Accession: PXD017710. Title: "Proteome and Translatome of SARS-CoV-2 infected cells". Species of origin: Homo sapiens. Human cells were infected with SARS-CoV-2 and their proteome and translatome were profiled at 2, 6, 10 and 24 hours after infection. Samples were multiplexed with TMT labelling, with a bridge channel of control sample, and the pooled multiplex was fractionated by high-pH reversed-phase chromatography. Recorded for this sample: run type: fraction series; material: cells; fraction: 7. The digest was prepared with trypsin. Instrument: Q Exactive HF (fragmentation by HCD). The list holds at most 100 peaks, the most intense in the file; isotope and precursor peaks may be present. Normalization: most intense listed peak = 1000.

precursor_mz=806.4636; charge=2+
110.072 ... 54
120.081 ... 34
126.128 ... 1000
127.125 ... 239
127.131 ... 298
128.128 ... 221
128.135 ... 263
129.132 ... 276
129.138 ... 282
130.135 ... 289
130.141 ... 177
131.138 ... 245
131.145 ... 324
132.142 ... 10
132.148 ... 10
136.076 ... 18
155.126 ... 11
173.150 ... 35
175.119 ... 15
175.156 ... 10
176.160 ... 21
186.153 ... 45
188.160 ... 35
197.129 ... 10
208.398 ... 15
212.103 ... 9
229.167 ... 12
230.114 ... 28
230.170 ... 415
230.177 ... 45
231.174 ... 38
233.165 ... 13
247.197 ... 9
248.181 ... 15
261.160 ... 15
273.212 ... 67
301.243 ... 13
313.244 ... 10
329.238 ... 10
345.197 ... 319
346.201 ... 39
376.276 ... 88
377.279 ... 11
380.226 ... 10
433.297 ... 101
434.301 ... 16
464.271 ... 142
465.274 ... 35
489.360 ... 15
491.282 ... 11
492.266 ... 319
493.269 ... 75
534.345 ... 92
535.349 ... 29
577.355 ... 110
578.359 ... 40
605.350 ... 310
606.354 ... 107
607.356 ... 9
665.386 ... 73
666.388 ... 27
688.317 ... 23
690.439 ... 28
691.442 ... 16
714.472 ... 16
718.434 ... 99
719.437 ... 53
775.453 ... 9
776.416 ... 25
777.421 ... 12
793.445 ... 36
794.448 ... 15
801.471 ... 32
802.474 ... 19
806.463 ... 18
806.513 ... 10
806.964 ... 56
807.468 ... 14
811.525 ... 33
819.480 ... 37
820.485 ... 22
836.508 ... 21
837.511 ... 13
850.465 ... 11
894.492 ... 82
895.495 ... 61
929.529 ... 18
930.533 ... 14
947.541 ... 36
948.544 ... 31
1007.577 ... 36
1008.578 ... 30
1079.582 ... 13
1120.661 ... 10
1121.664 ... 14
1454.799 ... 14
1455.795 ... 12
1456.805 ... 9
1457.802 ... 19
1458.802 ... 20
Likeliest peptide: [TMT6plex]-DFLITQMTGK[TMT6plex]
Posterior probability: 99%
Modifications: a TMT 6/10/11-plex tag on the N-terminus and a TMT 6/10/11-plex tag on K10; Formula: C67[13C]8H124N14[15N]2O20S; Theoretical neutral mass: 1610.9108 Da; Mass error: +1.2 ppm; Share of listed intensity explained: 90%; Protein match: Large ribosomal subunit protein mL44 (MRPL44, Q9H9J2); Residues: 217-226; Neutral mass: 1610.913 Da
Explained peaks:
120.081 Imm-F
126.128 tag reporter
127.125 tag reporter
127.131 tag reporter
128.128 tag reporter
128.135 tag reporter
129.132 tag reporter
129.138 tag reporter
130.135 tag reporter
130.141 tag reporter
131.138 tag reporter
131.145 tag reporter
132.142 tag reporter iso1
132.148 tag reporter iso1
212.103 internal-TQ-H2O
230.114 internal-TQ
230.170 whole tag
231.174 whole tag iso1
233.165 internal-FL-CO
261.160 internal-FL
345.197 b1
346.201 b1 iso1
376.276 y1
377.279 y1 iso1
433.297 y2
434.301 y2 iso1
464.271 a2
465.274 a2 iso1
492.266 b2
493.269 b2 iso1
534.345 y3
535.349 y3 iso1
577.355 a3
578.359 a3 iso1
605.350 b3
606.354 b3 iso1
607.356 b3 iso2
665.386 y4
666.388 y4 iso1
690.439 a4
691.442 a4 iso1
718.434 b4
719.437 b4 iso1
776.416 y5-NH3
777.421 y5-NH3 iso1
793.445 y5
794.448 y5 iso1
801.471 b5-H2O
802.474 b5-H2O iso1
806.463 prec(2+)
819.480 b5
820.485 b5 iso1
894.492 y6
895.495 y6 iso1
929.529 b6-H2O
930.533 b6-H2O iso1
947.541 b6
948.544 b6 iso1
1007.577 y7
1008.578 y7 iso1
1120.661 y8
1121.664 y8 iso1